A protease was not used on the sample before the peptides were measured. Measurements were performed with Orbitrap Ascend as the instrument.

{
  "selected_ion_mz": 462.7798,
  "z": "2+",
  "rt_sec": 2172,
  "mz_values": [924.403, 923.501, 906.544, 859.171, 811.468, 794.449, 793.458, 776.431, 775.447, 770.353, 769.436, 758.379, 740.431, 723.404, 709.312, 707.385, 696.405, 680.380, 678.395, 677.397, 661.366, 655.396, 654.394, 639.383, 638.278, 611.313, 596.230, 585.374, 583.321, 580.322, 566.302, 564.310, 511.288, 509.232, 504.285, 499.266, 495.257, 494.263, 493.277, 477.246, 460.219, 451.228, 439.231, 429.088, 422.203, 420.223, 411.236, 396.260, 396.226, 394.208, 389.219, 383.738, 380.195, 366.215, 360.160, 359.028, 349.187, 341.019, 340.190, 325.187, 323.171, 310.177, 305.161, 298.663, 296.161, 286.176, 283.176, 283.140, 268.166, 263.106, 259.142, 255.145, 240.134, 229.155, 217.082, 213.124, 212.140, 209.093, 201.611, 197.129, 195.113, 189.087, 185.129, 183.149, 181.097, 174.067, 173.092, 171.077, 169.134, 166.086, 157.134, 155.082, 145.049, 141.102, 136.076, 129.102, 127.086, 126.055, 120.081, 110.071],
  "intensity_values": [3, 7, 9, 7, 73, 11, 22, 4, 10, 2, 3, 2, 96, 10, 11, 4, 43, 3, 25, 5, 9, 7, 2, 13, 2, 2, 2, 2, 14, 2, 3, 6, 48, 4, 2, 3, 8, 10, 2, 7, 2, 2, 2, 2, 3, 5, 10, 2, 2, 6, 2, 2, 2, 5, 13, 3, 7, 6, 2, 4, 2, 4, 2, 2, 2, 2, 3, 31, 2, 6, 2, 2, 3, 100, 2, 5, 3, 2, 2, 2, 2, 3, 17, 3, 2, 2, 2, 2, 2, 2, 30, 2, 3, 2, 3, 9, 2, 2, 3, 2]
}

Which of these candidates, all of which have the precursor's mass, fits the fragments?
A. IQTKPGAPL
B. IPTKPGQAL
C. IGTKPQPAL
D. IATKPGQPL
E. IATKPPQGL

D, that is, IATKPGQPL. Matches (b and y ions) = 4 for A, 2 for B, 2 for C, 9 for D and 7 for E.

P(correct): 0.99
Assigned peaks: {"127.086": "internal PG-CO", "155.082": "internal PG", "157.134": "a(2)+", "173.092": "internal AT", "185.129": "b(2)+", "229.155": "y(2)+", "268.166": "b(3)-H2O+", "283.140": "internal PGQ", "283.176": "internal KPG", "286.176": "b(3)+", "340.190": "y(3)-NH3+", "380.195": "internal PGQP", "396.226": "y(4)-H2O+", "396.260": "b(4)-H2O+", "411.236": "internal KPGQ", "494.263": "y(5)-NH3+", "511.288": "y(5)+", "639.383": "y(6)+", "678.395": "b(7)-H2O+", "696.405": "b(7)+", "723.404": "y(7)-NH3+", "740.431": "y(7)+", "775.447": "b(8)-H2O+", "776.431": "b(8)-NH3+", "793.458": "b(8)+", "794.449": "y(8)-NH3+", "811.468": "y(8)+"}